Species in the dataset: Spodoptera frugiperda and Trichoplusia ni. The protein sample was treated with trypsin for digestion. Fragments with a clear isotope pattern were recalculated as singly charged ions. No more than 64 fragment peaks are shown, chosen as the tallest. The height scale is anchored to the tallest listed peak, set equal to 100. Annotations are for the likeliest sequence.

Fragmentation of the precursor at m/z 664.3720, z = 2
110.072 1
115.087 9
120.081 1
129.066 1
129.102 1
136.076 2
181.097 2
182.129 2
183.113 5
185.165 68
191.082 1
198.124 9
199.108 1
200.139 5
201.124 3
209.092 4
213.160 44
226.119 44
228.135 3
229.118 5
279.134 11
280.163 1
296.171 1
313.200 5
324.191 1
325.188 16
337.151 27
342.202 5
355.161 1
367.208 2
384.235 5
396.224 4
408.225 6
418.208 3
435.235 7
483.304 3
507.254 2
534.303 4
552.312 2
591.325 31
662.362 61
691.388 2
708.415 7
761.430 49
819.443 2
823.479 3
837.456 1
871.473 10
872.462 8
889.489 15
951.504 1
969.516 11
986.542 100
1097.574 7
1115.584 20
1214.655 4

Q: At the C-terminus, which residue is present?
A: Tyrosine (Y)

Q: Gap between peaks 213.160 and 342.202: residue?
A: The peaks are 129.042 apart, matching glutamate (E) with residue mass 129.043.

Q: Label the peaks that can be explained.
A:
y2 +PY	279.134
y3 +R	435.235
y4 +V	534.303
y5 +G	591.325
y6 +A	662.362
y7 +V	761.430
y8 +Q	889.489
y9 +P	986.542
y10 +E	1115.584
y11 +V	1214.655
b2 +IV	213.160
b3 +E	342.202
y3-NH3	418.208
y8-NH3	872.462
y9-NH3	969.516
y10-H2O	1097.574
b3-H2O	324.191
a2	185.165
AG internal	129.066
PQ-CO internal	198.124
QV-CO internal	200.139
VE-CO internal	201.124
PQ internal	226.119
QV internal	228.135
VE internal	229.118
GVR internal	313.200
PQV internal	325.188
EPQ-H2O internal	337.151
EPQ internal	355.161
AGVR internal	384.235
PQVA internal	396.224
PQVAGV internal	552.312
imm. Y	136.076

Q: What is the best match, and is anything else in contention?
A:
  IVEPQVAGVRPY - secure

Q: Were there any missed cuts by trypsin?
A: None were missed.

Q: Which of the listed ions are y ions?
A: y2, y3, y4, y5, y6, y7, y8, y9, y10 and y11.

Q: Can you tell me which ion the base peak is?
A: Peak m/z 986.542 -> y9: the last 9 residues (PQVAGVRPY), charge 1+.